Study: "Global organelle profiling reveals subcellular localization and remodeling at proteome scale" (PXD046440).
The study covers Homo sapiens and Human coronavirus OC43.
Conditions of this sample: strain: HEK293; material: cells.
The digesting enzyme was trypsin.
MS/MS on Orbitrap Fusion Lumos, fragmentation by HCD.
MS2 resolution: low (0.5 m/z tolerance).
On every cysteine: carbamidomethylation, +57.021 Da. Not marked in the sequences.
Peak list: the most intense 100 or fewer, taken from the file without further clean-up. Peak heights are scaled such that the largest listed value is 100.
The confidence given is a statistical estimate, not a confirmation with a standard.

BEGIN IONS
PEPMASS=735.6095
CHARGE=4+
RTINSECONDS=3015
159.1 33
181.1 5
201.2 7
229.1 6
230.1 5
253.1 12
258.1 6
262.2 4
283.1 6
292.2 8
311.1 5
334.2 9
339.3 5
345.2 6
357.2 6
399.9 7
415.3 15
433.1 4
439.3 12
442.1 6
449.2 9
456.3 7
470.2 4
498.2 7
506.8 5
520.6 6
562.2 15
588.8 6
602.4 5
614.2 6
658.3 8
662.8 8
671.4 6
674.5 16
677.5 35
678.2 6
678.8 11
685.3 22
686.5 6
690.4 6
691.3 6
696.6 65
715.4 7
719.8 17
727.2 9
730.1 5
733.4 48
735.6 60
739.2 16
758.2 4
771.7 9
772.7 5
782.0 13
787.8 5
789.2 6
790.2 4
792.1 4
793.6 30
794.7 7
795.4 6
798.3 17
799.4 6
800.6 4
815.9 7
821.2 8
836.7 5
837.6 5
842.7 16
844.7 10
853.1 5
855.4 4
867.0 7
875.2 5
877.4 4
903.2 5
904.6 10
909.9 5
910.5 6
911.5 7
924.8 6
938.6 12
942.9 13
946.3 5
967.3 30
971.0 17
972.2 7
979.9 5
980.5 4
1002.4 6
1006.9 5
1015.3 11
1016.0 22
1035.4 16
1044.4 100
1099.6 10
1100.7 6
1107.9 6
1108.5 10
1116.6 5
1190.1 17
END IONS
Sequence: LDWM(+15.99)YQGPGGMVNRDEYLLGRPIDK, 0.99
Modified residues: oxidation on M4
Chemical formula: C130H199N35O39S2
Error: -0.6 ppm
Explained intensity: 47%
Bonds covered: 15 of 24
Protein: Pre-mRNA-splicing factor CWC25 homolog (CWC25, Q9NXE8)
Neutral mass: 2938.409 Da
Fragment matches: 159.1: imm(W) | 229.1: b2 | 262.2: y2 | 357.2: y3-H2O | 415.3: b3 | 562.2: b4 | 677.5: y18^3+ | 685.3: y6 | 696.6: y19^3+ | 733.4: b13^2+ | 739.2: y20^3+ | 793.6: y21^3+ | 798.3: y7 | 799.4: y7 isotope | 842.7: y22^3+ | 844.7: y14^2+ | 904.6: y23^3+ | 911.5: y8 | 938.6: y16^2+ | 942.9: y24^3+ | 967.3: y17^2+ | 1015.3: b17^2+ or y18^2+ | 1044.4: y19^2+ | 1108.5: y20^2+